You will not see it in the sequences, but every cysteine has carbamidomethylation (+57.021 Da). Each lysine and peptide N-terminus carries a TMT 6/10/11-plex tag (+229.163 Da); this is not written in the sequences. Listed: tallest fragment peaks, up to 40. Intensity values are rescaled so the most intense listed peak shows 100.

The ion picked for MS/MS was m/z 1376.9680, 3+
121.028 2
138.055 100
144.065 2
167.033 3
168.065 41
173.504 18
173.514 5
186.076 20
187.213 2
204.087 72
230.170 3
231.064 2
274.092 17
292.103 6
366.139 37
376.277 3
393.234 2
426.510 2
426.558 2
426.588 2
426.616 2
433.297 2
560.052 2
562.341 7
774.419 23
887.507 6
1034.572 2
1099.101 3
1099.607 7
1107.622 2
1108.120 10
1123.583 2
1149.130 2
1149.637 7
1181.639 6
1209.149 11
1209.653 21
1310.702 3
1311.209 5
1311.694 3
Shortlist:
* YLGN[+1913.6770]ATAIFFLPDEGK selected as M+1, high, 90%
Modifications: an N-glycan of composition HexNAc4Hex5NeuAc1 on N4
Bond coverage: 8 of 15
From protein: Alpha-1-antitrypsin (SERPINA1, P01009)
Precursor neutral mass: 4127.882 Da (M+1 peak)
Order not fixed by the main ion series: L2-I8, P12-D13
Assignments: 138.055 HexNAc fragment, 144.065 HexNAc fragment, 168.065 HexNAc-2H2O, 186.076 HexNAc-H2O, 204.087 HexNAc, 230.170 whole tag, 274.092 NeuAc-H2O, 292.103 NeuAc, 366.139 HexHexNAc, 376.277 y_1, 393.234 b_1, 433.297 y_2, 562.341 y_3, 774.419 y_5, 887.507 y_6, 1034.572 y_7, 1107.622 Y0++, 1108.120 Y0++ isotope, 1181.639 y_8, 1209.149 Y1++, 1209.653 Y1++ isotope, 1310.702 b_10-NH3, 1311.694 b_10-NH3 isotope

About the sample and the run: Taxon: Homo sapiens. Sample conditions: material: pituitary tumour tissue; clinical group: non-functioning pituitary tumour; extract: TiO2 phosphopeptide enrichment; tmt channels: non-invasive/non-recurrent (126), invasive (127, 129), recurrent (130); fraction: bRPLC fraction 11. Digested with trypsin. MS2 spectra: HCD, acquired on LTQ Orbitrap.